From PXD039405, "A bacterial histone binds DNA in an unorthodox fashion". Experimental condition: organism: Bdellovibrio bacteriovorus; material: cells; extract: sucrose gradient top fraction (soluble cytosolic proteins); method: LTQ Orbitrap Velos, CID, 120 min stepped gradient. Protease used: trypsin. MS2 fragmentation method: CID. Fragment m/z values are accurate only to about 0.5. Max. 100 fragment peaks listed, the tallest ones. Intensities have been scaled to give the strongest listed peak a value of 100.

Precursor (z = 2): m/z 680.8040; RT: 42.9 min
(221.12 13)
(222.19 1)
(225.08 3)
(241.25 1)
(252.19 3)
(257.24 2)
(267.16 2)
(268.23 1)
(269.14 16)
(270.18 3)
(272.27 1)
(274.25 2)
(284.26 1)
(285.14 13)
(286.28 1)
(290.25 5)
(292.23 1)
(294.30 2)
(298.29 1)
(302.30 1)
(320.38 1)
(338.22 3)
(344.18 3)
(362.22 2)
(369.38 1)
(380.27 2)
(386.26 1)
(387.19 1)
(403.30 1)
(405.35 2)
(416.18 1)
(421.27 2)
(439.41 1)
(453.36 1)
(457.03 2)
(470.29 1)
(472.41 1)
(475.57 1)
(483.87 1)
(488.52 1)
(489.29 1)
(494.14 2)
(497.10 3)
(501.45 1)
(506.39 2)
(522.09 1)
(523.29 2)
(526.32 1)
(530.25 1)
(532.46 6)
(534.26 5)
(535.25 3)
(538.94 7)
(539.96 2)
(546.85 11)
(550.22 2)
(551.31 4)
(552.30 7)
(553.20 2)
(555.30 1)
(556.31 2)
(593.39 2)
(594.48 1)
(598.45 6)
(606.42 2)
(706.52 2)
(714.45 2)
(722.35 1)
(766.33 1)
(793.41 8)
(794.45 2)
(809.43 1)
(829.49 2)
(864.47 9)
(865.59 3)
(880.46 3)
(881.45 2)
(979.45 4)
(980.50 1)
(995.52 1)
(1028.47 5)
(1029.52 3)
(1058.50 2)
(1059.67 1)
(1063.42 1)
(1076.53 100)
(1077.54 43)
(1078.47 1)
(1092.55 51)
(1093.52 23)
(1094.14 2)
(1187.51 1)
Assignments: 267.16 (b(2)-H2O); 285.14 (b(2)); 497.10 (b(4)); 538.94 (y(10)^2); 706.52 (y(6)); 793.41 (y(7)); 794.45 (y(7) M+1); 864.47 (y(8)); 865.59 (y(8) M+1); 979.45 (y(9)); 980.50 (y(9) M+1); 1058.50 (y(10)-H2O); 1059.67 (y(10)-H2O M+1); 1076.53 (y(10)); 1077.54 (y(10) M+1)
Putative peptide: M(ox)HPDASEATMVR
Match probability: 0.98
PTMs: oxidation on M1
Elemental formula: C54H89N17O20S2
Calculated mass: 1359.5911 Da
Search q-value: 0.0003
Taxon: Bdellovibrio bacteriovorus
Order taken from the database: M1-H2, E7-R12